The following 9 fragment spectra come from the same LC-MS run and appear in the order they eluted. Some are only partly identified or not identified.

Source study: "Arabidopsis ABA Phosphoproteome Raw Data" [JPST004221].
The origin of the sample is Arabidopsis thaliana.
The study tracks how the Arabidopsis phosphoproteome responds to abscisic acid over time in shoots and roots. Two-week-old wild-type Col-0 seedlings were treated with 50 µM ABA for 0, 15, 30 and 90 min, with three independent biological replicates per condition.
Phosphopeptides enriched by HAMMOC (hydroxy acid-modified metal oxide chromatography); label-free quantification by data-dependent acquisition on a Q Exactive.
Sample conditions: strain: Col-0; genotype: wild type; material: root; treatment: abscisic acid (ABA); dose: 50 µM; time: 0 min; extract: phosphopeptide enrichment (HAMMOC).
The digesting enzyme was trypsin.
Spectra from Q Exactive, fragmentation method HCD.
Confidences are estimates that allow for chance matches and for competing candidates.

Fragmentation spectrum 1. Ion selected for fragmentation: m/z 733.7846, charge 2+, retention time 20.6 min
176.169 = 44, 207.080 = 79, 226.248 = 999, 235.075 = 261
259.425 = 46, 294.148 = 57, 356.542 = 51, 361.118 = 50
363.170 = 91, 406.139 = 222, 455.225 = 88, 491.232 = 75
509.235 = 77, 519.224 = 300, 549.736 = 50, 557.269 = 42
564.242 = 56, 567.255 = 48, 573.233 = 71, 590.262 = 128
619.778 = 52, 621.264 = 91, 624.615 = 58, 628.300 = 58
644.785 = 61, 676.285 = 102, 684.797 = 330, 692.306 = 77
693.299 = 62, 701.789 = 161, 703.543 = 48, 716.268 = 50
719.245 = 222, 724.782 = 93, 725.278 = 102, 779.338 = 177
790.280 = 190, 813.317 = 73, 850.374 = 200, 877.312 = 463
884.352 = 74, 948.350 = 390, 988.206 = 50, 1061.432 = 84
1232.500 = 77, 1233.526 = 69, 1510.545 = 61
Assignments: 294.148 y(2) | 719.245 y(6) | 790.280 y(7) | 877.312 y(8) | 948.350 y(9) | 1061.432 y(10) | 1232.500 y(12) | 235.075 b(2) | 406.139 b(4) | 519.224 b(5) | 590.262 b(6) | 363.170 y(3)-H3PO4 | 564.242 y(5)-H3PO4 | 621.264 y(6)-H3PO4 | 692.306 y(7)-H3PO4 | 779.338 y(8)-H3PO4 | 813.317 y(8)-CH4SO | 850.374 y(9)-H3PO4 | 884.352 y(9)-CH4SO | 455.225 b(5)-CH4SO | 573.233 b(6)-NH3 | 207.080 a(2) | 491.232 a(5) | 684.797 parent-H3PO4++ | 701.789 parent-CH4SO++ | 724.782 parent-H2O++ | 725.278 parent-NH3++
Proposed peptides:
1. M[+15.9949]SGNLASAGSNS[+79.9663]M[+15.9949]K, 85%
2. M[+15.9949]SGNLASAGS[+79.9663]NSM[+15.9949]K, 10%
The site of the modification is ambiguous.
Chemical formula: C52H92N17O26PS2

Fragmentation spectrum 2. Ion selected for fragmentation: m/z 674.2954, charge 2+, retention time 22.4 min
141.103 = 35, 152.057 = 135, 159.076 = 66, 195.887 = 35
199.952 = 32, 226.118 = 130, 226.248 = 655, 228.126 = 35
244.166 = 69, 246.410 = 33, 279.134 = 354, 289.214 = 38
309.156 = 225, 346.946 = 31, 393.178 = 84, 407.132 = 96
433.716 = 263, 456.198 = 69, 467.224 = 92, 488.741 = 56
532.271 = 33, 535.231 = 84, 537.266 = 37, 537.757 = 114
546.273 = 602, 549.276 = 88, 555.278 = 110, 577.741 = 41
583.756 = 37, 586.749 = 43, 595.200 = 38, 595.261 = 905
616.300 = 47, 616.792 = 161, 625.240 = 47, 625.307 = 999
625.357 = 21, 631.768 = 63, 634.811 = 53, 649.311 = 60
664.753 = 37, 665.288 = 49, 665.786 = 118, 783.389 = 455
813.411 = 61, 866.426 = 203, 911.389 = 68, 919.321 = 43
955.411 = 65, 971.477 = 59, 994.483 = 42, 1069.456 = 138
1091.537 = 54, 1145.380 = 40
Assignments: 279.134 y(2) | 393.178 y(3) | 549.276 y(4) | 783.389 y(6) | 595.261 y(9)++ | 159.076 b(2) | 955.411 b(8) | 1069.456 b(9) | 535.231 b(9)++ | 583.756 b(10)++ | 866.426 y(7)-H3PO4 | 433.716 y(7)-H3PO4++ | 994.483 y(8)-H3PO4 | 1091.537 y(9)-H3PO4 | 546.273 y(9)-H3PO4++ | 586.749 y(9)-NH3++ | 467.224 b(5)-H3PO4 | 971.477 b(9)-H3PO4 | 625.307 parent-H3PO4++ | 665.288 parent-H2O++ | 665.786 parent-NH3++ | 226.118 int PQ | 407.132 int PQT[+79.9663]
Proposed peptides:
1. SAPQT[+79.9663]PHRNPY, 99%
Chemical formula: C55H83N18O20P

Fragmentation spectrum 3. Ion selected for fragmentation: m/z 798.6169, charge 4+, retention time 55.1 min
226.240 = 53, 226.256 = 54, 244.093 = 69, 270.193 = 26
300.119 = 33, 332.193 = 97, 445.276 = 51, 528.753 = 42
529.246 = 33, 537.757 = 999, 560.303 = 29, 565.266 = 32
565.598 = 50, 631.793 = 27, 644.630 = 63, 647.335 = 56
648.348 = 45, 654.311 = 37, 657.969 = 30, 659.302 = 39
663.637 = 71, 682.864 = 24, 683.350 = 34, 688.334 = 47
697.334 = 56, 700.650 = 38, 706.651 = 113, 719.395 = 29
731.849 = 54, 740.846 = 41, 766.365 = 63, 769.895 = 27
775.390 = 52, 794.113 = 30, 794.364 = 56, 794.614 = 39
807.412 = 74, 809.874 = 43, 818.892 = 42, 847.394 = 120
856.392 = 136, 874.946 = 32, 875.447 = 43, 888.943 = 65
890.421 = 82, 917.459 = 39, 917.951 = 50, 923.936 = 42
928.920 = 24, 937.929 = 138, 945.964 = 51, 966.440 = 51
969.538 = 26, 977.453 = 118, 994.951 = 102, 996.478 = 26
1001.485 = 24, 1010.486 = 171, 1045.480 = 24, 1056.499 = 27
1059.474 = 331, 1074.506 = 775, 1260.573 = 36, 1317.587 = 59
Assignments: 332.193 y(4) | 445.276 y(5) | 560.303 y(6) | 647.335 y(7) | 775.390 y(8) | 890.421 y(9) | 977.453 y(10) | 1074.506 y(11) | 537.757 y(11)++ | 1260.573 y(13) | 1317.587 y(14) | 659.302 y(14)++ | 270.193 b(2) | 719.395 b(6) | 969.538 b(8) | 697.334 b(12)++ | 856.392 b(16)++ | 937.929 b(17)++ | 966.440 b(18)++ | 644.630 b(18)+++ | 994.951 b(19)++ | 663.637 b(19)+++ | 1059.474 b(20)++ | 706.651 b(20)+++ | 1056.499 y(11)-H2O | 528.753 y(11)-H2O++ | 529.246 y(11)-NH3++ | 631.793 b(11)-H2O++ | 648.348 b(12)-H3PO4++ | 688.334 b(12)-H2O++ | 731.849 b(13)-H2O++ | 807.412 b(16)-H3PO4++ | 847.394 b(16)-H2O++ | 888.943 b(17)-H3PO4++ | 928.920 b(17)-H2O++ | 917.459 b(18)-H3PO4++ | 945.964 b(19)-H3PO4++ | 1010.486 b(20)-H3PO4++ | 794.113 parent-H2O++++ | 794.364 parent-NH3++++ | 244.093 int DQ | 300.119 int PSD | 794.614 parent-NH3++++ 13C
Proposed peptides:
1. RLPSQHHLS[+79.9663]GSLSSSGYGGEPSDQSDIGGAK, 60%
2. RLPSQHHLSGS[+79.9663]LSSSGYGGEPSDQSDIGGAK, 35%
The site of the modification is ambiguous.

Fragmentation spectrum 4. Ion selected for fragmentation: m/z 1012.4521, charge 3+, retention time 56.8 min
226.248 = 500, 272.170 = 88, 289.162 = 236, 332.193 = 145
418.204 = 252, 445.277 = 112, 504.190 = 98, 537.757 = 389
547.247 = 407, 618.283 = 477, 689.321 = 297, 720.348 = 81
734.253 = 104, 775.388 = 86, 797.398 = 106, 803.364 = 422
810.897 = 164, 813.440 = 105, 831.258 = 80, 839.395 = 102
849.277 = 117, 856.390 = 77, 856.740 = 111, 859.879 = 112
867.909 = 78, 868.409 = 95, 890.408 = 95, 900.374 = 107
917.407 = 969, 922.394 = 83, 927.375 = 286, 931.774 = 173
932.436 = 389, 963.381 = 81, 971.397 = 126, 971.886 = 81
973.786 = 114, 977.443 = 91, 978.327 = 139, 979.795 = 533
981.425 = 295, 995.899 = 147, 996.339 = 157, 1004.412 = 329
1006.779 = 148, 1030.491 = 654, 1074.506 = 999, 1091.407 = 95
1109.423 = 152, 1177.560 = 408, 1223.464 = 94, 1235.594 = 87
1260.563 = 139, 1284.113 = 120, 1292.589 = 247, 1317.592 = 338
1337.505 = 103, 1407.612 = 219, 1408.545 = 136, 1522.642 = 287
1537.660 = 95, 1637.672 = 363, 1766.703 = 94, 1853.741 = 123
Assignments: 332.193 y(4) | 445.277 y(5) | 775.388 y(8) | 890.408 y(9) | 977.443 y(10) | 1074.506 y(11) | 537.757 y(11)++ | 1260.563 y(13) | 1317.592 y(14) | 1537.660 y(16) | 856.390 y(18)++ | 813.440 b(7) | 859.879 b(16)++ | 981.425 b(19)++ | 810.897 b(16)-H3PO4++ | 839.395 b(17)-H3PO4++ | 867.909 b(18)-H3PO4++ | 932.436 b(19)-H3PO4++ | 979.795 parent-H3PO4+++ | 1006.779 parent-NH3+++ | 868.409 b(18)-H3PO4++ 13C
Proposed peptides:
1. LPSQHHLS[+79.9663]GSLSSSGYGGEPSDQSDIGGAK, 25%
2. LPSQHHLSGS[+79.9663]LSSSGYGGEPSDQSDIGGAK, 20%
3. LPSQHHLSGSLS[+79.9663]SSGYGGEPSDQSDIGGAK, 15%
4. LPSQHHLSGSLSS[+79.9663]SGYGGEPSDQSDIGGAK, 10%
The site of the modification is ambiguous.
Probably co-isolated: TASEDDDDFLNNAAEENR (2+, m/z 1013.42): 289.162 y(2) | 418.204 y(3) | 504.190 b(5) | 547.247 y(4) | 618.283 y(5) | 689.321 y(6) | 734.253 b(7) | 803.364 y(7) | 849.277 b(8) | 917.407 y(8) | 996.339 b(9) | 1030.491 y(9) | 1109.423 b(10) | 1177.560 y(10) | 1223.464 b(11) | 1292.589 y(11) | 1337.505 b(12) | 1407.612 y(12) | 1408.545 b(13) | 1522.642 y(13) | 1637.672 y(14) | 1766.703 y(15) | 1853.741 y(16)

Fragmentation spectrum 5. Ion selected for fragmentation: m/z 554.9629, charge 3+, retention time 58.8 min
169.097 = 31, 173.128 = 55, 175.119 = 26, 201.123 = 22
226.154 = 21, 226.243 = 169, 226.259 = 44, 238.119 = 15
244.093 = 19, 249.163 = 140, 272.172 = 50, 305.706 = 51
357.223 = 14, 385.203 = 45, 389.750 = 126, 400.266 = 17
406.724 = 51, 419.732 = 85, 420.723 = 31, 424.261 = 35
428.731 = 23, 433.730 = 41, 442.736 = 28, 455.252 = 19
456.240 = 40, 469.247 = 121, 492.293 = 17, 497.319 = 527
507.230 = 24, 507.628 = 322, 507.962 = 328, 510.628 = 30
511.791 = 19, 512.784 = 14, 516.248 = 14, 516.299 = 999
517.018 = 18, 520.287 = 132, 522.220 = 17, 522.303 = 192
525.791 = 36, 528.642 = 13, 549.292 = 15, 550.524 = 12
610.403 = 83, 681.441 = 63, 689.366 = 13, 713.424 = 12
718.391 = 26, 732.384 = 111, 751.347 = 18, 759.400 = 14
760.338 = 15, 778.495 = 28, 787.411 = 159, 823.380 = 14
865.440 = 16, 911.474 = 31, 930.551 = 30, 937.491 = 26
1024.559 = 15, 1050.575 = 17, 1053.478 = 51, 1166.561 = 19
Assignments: 175.119 y(1) | 272.172 y(2) | 400.266 y(3) | 497.319 y(4) | 249.163 y(4)++ | 610.403 y(5) | 305.706 y(5)++ | 681.441 y(6) | 778.495 y(7) | 389.750 y(7)++ | 357.223 b(3) | 520.287 b(4) | 718.391 b(6) | 1053.478 b(9) | 1166.561 b(10) | 424.261 y(8)-H3PO4++ | 787.411 b(7)-H3PO4 | 442.736 b(8)-H3PO4++ | 492.293 a(4) | 522.303 parent-H3PO4+++ | 549.292 parent-NH3+++
Proposed peptides:
1. RLSYPTS[+79.9663]PALPKPR, 99%
Chemical formula: C72H120N21O22P

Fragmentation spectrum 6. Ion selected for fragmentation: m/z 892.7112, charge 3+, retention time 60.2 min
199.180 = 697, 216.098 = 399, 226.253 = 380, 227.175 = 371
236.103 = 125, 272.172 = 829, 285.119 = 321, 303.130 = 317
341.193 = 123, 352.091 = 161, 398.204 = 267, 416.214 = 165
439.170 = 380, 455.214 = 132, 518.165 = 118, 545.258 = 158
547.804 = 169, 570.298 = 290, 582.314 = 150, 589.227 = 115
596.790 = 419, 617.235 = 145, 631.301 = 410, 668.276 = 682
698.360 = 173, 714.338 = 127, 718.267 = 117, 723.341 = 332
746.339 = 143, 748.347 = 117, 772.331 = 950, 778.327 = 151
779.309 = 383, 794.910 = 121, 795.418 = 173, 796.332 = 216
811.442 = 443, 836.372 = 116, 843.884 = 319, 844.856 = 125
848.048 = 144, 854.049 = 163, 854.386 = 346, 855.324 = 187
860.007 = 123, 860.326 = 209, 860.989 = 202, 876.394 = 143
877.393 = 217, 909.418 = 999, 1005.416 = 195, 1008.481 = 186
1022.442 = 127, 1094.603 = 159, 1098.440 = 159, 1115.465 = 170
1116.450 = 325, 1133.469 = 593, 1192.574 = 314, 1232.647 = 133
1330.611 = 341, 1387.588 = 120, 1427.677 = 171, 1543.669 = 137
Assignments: 272.172 y(2) | 439.170 y(3) | 668.276 y(5) | 796.332 y(6) | 909.418 y(7) | 455.214 y(7)++ | 1008.481 y(8) | 1192.574 y(10) | 596.790 y(10)++ | 1543.669 y(13) | 772.331 y(13)++ | 216.098 b(2) | 303.130 b(3) | 416.214 b(4) | 545.258 b(5) | 746.339 b(7) | 1005.416 b(10) | 1133.469 b(11) | 341.193 y(3)-H3PO4 | 570.298 y(5)-H3PO4 | 698.360 y(6)-H3PO4 | 778.327 y(6)-H2O | 779.309 y(6)-NH3 | 811.442 y(7)-H3PO4 | 1094.603 y(10)-H3PO4 | 547.804 y(10)-H3PO4++ | 631.301 y(11)-H3PO4++ | 723.341 y(13)-H3PO4++ | 285.119 b(3)-H2O | 398.204 b(4)-H2O | 1115.465 b(11)-H2O | 1116.450 b(11)-NH3 | 352.091 int PSS[+79.9663]
Proposed peptides:
1. TNSIENSGSDQPSS[+79.9663]PSVLQTQS[+79.9663]PR, 95%
2. TNSIENSGSDQPS[+79.9663]SPSVLQTQS[+79.9663]PR, 5%
The site of the modification is ambiguous.
Chemical formula: C101H168N32O49P2

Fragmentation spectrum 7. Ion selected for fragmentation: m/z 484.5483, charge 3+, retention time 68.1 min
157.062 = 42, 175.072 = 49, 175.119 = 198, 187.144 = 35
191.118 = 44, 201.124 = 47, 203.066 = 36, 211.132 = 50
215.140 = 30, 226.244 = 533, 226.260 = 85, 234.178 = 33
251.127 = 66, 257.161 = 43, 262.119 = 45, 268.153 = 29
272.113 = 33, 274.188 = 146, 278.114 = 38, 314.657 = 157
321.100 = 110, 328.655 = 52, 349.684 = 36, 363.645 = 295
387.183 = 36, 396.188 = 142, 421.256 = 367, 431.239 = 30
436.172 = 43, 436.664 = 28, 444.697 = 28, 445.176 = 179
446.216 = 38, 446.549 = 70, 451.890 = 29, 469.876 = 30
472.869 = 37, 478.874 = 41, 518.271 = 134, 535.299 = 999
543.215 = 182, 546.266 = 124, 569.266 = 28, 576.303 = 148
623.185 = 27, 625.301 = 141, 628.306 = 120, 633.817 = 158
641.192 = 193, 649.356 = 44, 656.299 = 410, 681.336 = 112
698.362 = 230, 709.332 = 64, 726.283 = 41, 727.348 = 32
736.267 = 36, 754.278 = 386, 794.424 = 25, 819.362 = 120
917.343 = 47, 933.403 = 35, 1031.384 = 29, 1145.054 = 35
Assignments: 175.119 y(1) | 274.188 y(2) | 421.256 y(3) | 211.132 y(3)++ | 535.299 y(4) | 268.153 y(4)++ | 698.362 y(5) | 349.684 y(5)++ | 203.066 b(2) | 641.192 b(5) | 321.100 b(5)++ | 754.278 b(6) | 917.343 b(7) | 1031.384 b(8) | 257.161 y(2)-NH3 | 518.271 y(4)-NH3 | 681.336 y(5)-NH3 | 794.424 y(6)-NH3 | 576.303 y(9)-H3PO4++ | 633.817 y(10)-H3PO4++ | 543.215 b(5)-H3PO4 | 623.185 b(5)-H2O | 272.113 b(5)-H3PO4++ | 656.299 b(6)-H3PO4 | 736.267 b(6)-H2O | 328.655 b(6)-H3PO4++ | 819.362 b(7)-H3PO4 | 933.403 b(8)-H3PO4 | 175.072 a(2) | 726.283 a(6) | 451.890 parent-H3PO4+++ | 478.874 parent-NH3+++ | 262.119 int NF | 278.114 int YN
Proposed peptides:
1. SDS[+79.9663]RDLYNFVR, 99%
Chemical formula: C59H91N18O23P

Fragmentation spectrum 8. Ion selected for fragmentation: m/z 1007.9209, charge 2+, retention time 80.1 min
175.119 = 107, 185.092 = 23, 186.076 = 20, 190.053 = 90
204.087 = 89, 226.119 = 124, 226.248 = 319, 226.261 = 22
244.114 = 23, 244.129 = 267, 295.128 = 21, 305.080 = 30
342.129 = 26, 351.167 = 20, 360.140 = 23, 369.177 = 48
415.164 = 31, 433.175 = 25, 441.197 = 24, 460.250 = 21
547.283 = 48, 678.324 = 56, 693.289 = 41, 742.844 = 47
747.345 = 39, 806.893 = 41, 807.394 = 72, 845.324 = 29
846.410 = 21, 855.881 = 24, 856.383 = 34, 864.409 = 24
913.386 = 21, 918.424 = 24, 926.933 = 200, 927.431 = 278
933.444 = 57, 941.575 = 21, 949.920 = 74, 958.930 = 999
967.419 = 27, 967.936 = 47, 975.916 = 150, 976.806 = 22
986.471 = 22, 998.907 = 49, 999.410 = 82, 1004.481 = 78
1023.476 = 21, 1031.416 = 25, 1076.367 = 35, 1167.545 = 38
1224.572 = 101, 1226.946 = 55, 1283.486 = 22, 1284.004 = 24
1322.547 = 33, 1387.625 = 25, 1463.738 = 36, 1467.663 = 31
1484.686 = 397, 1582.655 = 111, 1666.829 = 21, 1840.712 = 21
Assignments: 175.119 y(1) | 460.250 y(4) | 547.283 y(5) | 678.324 y(6) | 845.324 y(7) | 1031.416 y(9) | 1322.547 y(12) | 1582.655 y(14) | 855.881 y(15)++ | 190.053 b(1) | 305.080 b(2) | 433.175 b(3) | 693.289 b(5) | 913.386 b(7) | 1840.712 b(16) | 747.345 y(7)-H3PO4 | 846.410 y(8)-H3PO4 | 933.444 y(9)-H3PO4 | 1004.481 y(10)-H3PO4 | 1167.545 y(11)-H3PO4 | 1224.572 y(12)-H3PO4 | 1387.625 y(13)-H3PO4 | 1484.686 y(14)-H3PO4 | 742.844 y(14)-H3PO4++ | 806.893 y(15)-H3PO4++ | 864.409 y(16)-H3PO4++ | 369.177 b(3)-CH4SO | 415.164 b(3)-H2O | 958.930 parent-H3PO4++ | 975.916 parent-CH4SO++ | 998.907 parent-H2O++ | 999.410 parent-NH3++ | 244.129 int DK | 807.394 y(15)-H3PO4++ 13C | 856.383 y(15)++ 13C
Proposed peptides:
1. [+42.0106]-M[+15.9949]DKPYGYASVS[+79.9663]MSGIDR, 98%
Chemical formula: C82H128N21O32PS2

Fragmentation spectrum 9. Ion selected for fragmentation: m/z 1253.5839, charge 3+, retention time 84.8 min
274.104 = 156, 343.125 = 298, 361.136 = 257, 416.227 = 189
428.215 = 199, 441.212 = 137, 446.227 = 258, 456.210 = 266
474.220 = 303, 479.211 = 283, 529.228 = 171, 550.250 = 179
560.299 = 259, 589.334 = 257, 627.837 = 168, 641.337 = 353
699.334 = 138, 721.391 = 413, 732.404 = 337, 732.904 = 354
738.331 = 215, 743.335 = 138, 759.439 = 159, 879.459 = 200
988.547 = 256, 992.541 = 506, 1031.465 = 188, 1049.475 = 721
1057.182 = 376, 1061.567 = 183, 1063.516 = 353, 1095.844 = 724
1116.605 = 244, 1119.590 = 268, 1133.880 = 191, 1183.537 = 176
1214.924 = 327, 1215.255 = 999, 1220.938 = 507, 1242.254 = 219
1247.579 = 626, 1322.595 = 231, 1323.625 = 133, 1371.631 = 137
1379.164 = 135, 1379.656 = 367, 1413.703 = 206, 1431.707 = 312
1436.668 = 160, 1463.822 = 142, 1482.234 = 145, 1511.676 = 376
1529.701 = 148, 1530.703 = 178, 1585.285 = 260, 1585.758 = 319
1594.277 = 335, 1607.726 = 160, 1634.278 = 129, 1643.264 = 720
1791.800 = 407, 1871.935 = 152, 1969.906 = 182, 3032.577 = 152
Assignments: 589.334 y(5) | 759.439 y(7) | 988.547 y(10) | 1116.605 y(11) | 732.404 y(14)++ | 1379.164 y(27)++ | 1436.668 y(28)++ | 1530.703 y(30)++ | 1643.264 y(32)++ | 274.104 b(3) | 361.136 b(4) | 474.220 b(5) | 699.334 b(7) | 1594.277 y(32)-H3PO4++ | 1634.278 y(32)-H2O++ | 343.125 b(4)-H2O | 456.210 b(5)-H2O | 446.227 a(5) | 1220.938 parent-H3PO4+++ | 1247.579 parent-H2O+++ | 529.228 int PQTSD | 732.904 y(14)++ 13C | 1379.656 y(27)++ 13C
Proposed peptides:
1. SGESLPQTSDLGNHSNTTTGGSS[+79.9663]PLHQSAAGISLVDR, 40%
2. SGESLPQTSDLGNHS[+79.9663]NTTTGGSSPLHQSAAGISLVDR, 15%
3. SGESLPQTSDLGNHSNTTTGGS[+79.9663]SPLHQSAAGISLVDR, 10%
4. SGESLPQTSDLGNHSNTT[+79.9663]TGGSSPLHQSAAGISLVDR, 5%
The site of the modification is ambiguous.